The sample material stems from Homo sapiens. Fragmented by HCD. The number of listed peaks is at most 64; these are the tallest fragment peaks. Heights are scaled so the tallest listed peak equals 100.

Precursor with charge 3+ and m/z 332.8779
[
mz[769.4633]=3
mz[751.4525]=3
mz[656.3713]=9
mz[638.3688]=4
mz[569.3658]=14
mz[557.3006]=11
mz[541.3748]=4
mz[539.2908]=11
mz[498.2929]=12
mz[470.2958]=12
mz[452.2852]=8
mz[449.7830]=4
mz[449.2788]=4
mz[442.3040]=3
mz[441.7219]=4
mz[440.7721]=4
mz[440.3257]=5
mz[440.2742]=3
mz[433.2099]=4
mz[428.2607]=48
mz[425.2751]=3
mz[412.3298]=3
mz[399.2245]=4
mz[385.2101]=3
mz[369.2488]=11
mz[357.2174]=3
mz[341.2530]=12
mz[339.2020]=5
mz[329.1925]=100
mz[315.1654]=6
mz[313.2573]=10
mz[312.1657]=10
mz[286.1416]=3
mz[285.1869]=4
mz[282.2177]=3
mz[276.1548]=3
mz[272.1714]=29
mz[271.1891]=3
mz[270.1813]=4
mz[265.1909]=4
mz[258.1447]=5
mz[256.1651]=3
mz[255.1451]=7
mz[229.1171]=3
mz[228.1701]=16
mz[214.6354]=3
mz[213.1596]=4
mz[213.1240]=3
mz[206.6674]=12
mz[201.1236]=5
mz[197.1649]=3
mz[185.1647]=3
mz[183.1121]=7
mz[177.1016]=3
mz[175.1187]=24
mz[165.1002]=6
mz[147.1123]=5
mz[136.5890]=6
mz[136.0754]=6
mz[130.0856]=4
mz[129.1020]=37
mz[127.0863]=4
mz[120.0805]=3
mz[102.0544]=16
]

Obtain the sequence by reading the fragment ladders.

The precursor at m/z 332.8779 with charge 3+ has a neutral mass of 995.612 Da.

y ladder, read from the C-terminal end, beginning with water plus a proton (19.018):
y1 175.1187: +156.1009 = R
y2 272.1714: +97.0527 = P
y3 329.1925: +57.0211 = G
y4 428.2607: +99.0682 = V
y5 557.3006: +129.0399 = E
y6 656.3713: +99.0707 = V
y7 769.4633: +113.0920 = L/I
From the final y ion to the full peptide (MH+): 227.16 = possibly A + R, or K + V (order not shown)

The b-ion series, read from the N-terminus, with a start of 1.007 (one proton):
b2 228.1701: +227.1628 = possibly K + V (order not shown)
b3 341.2530: +113.0829 = L/I
b4 440.3257: +99.0727 = V
b5 569.3658: +129.0401 = E

So far the sequence reads [227.1628 Da]LVEVGPR, with masses in place of the unread parts. L = Leu or Ile.

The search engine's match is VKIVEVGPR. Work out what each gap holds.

227.1628: VK, 227.163 by calculation
Peptide mass: 995.613 Da (calculated).

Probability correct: 0.99
Assignments:
| m/z | ion |
|---|---|
| 329.1925 | y3 |
| 428.2607 | y4 |
| 272.1714 | y2 |
| 175.1187 | y1 |
| 228.1701 | b2 |
| 102.0544 | Imm-E |
| 569.3658 | b5 |
| 341.2530 | b3 |
| 470.2958 | internal KIVE |
| 557.3006 | y5 |
| 539.2908 | y5-H2O |
| 312.1657 | y3-NH3 |
| 313.2573 | a3 |
| 656.3713 | y6 |
| 255.1451 | y2-NH3 |
| 165.1002 | y3++ |
| 136.5890 | y2++ |
| 440.3257 | b4 |
| 201.1236 | internal VE-CO |
| 213.1596 | internal IV |
| 449.7830 | y8++ iso1 |
| 449.2788 | y8++ |
| 285.1869 | b5++ |
| 440.7721 | y8-H2O++ iso1 |
| 440.2742 | y8-H2O++ |
| 769.4633 | y7 |
| 185.1647 | internal IV-CO |
| 751.4525 | y7-H2O |
| 229.1171 | internal VE |
| 385.2101 | internal VEVG |
| 412.3298 | a4 |
| 214.6354 | y4++ |
| 286.1416 | internal EVG |